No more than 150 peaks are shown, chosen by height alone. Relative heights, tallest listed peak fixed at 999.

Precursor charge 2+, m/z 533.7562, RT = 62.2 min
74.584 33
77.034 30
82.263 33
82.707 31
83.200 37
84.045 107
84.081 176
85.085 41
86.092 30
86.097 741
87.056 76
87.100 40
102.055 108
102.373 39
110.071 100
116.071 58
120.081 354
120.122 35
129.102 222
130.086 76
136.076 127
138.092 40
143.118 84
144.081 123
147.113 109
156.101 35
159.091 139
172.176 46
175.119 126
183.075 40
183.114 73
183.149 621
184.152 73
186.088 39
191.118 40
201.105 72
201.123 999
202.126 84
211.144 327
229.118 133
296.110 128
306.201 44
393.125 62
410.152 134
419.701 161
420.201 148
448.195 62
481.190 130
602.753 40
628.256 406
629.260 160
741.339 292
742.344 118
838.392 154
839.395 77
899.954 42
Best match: DLPLFANC(+45.99)K
Probability: 99%
PTMs: methylthio (MMTS) blocking on C8
Formula: C47H75N11O13S2
Precursor mass error: -0.8 ppm
Explained intensity: 77%
From protein: Papilin-like (LOC103506437, A0A1S3CW98)
Position in protein: 265-273
Protein's organism: Diaphorina citri
Observed mass: 1065.498 Da
Residues the ladder does not order: D1-L2
Fragment annotation: K-NH3 immonium (84.081), K-NH3 immonium+i (85.085), L/I immonium (86.097), N immonium (87.056), L/I immonium+i (87.100), F immonium (120.081), y1-H2O (129.102), y1-NH3 (130.086), y1 (147.113), internal-LP-CO (183.149), internal-LP-CO+i (184.152), internal-AN (186.088), a2 (201.123), a2+i (202.126), internal-LP (211.144), b2 (229.118), y2 (296.110), y3-NH3 (393.125), y3 (410.152), y7^2 (419.701), y7^2+i (420.201), y4 (481.190), y5 (628.256), y5+i (629.260), y6 (741.339), y6+i (742.344), y7 (838.392), y7+i (839.395)

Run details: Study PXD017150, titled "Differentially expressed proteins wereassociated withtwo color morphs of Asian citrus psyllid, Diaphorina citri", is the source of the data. Material from Diaphorina citri was analysed. Proteolysis: trypsin. Tandem mass spectra were obtained on Q Exactive.